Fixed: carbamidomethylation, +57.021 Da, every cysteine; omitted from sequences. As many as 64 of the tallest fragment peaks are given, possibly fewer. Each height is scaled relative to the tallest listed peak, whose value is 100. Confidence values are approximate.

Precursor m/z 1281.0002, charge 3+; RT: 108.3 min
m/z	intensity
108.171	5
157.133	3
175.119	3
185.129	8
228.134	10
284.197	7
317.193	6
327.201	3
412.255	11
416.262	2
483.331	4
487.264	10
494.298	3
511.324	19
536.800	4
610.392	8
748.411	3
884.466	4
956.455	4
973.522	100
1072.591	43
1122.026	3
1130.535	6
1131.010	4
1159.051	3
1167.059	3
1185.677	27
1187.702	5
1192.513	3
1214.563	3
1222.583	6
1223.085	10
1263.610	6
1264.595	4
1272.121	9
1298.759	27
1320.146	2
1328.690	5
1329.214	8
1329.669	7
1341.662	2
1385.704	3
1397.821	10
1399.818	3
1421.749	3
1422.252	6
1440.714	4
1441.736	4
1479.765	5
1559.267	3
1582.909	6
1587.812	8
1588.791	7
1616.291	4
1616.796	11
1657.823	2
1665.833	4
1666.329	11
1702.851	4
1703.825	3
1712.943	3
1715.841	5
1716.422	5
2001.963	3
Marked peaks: a2 (157.133), y1 (175.119), b2 (185.129), int VQ (228.134), b3 (284.197), y3 (317.193), int VQV (327.201), b4 (412.255), y4 (416.262), a5 (483.331), y9 2+ (487.264), b5-NH3 (494.298), b5 (511.324), y10 2+ (536.800), b6 (610.392), y7 (748.411), b8 (884.466), y9 (973.522), y10 (1072.591), y11 (1185.677), b22 2+ (1222.583), b22 2+ 13C (1223.085), b23-NH3 2+ (1263.610), b23 2+ (1272.121), y12 (1298.759), b24-NH3 2+ (1320.146), b12 (1341.662), y13 (1397.821), y26 2+ (1421.749), y26 2+ 13C (1422.252), b13 (1440.714), y28 2+ (1559.267), y15 (1582.909), b14 (1587.812), y29 2+ (1616.291), y29 2+ 13C (1616.796), y30 2+ (1665.833), y30 2+ 13C (1666.329), b18 (2001.963)
Hits:
1. ALVQVVNCN[+0.9840]GERVFDGELQEGQVLIVPQNFAVAAR	fairly confident, 95%
Modified residues: deamidation on N9
Elemental formula: C168H270N48O53S
Calculated monoisotopic mass: 3839.9629 Da
Precursor mass error: +4.1 ppm
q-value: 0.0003
Observed mass: 3839.979 Da
Order not shown by the fragments: A1-L2, G10-R12, D15-L18, Q19-E20, G21-Q22, P27-Q28, N29-A31

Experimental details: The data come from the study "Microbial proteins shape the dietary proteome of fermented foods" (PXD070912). The proteins underwent trypsin digestion. Acquired on Orbitrap Exploris 480 with HCD.